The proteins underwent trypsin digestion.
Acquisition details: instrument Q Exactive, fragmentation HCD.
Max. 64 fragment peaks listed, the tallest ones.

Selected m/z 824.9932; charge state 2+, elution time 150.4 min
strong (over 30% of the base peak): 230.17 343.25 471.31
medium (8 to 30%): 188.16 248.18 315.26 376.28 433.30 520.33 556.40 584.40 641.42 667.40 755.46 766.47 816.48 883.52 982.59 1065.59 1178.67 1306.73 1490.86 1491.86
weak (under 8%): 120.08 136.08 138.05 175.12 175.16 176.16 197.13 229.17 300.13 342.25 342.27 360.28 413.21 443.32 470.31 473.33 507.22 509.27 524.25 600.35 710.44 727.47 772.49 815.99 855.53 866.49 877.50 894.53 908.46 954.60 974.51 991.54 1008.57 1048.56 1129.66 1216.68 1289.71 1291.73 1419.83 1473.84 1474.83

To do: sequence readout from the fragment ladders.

Taking the precursor at m/z 824.9932 with its charge of 2+, we get a neutral mass of 1647.972 Da.

y series, C-terminal residue first, counted from water plus a proton (19.018):
y1 376.28: +357.26 = K(+229.16)
y2 433.30: +57.02 = G
y3 520.33: +87.03 = S
y4 667.40: +147.07 = F
y5 766.47: +99.07 = V
y6 894.53: +128.06 = Q
y7 1008.57: +114.04 = N
y8 1065.59: +57.02 = G
y9 1178.67: +113.08 = L/I
y10 1306.73: +128.06 = Q
Subtracting the last y ion from MH+: 342.25 = L/I with the terminal +229.16

Series: b; read from: N-terminus; start: a proton (1.007):
b1 343.25: +342.24 = L/I with the terminal +229.16
b2 471.31: +128.06 = Q
b3 584.40: +113.09 = L/I
b4 641.42: +57.02 = G
b5 755.46: +114.04 = N
b6 883.52: +128.06 = Q
b7 982.59: +99.07 = V
b8 1129.66: +147.07 = F
b9 1216.68: +87.02 = S
Between the last b ion and the whole peptide (MH+ - H2O): 414.29 = possibly G + K(+229.16) (order not shown)

matched_peptide = (+229.16)-IQIGNQVFSGK(+229.16); calculated_mass = 1647.971 Da. The ladders do not distinguish L from I.

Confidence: firm, 99%
Fragment ions: y1 = 376.28 | y2 = 433.30 | y3 = 520.33 | y4 = 667.40 | y5 = 766.47 | y6 = 894.53 | y7 = 1008.57 | y8 = 1065.59 | y9 = 1178.67 | y10 = 1306.73 | b1 = 343.25 | b2 = 471.31 | b3 = 584.40 | b4 = 641.42 | b5 = 755.46 | b6 = 883.52 | b7 = 982.59 | b8 = 1129.66 | b9 = 1216.68 | y6-NH3 = 877.50 | y7-NH3 = 991.54 | y8-NH3 = 1048.56 | y10-NH3 = 1289.71 | b6-NH3 = 866.49 | a1 = 315.26 | a2 = 443.32 | a3 = 556.40 | a5 = 727.47 | a6 = 855.53 | a7 = 954.60 | precursor-H2O++ = 815.99 | precursor-NH3++ = 816.48 | GNQ internal = 300.13 | QIGN internal = 413.21 | F immonium = 120.08 | tag ion = 230.17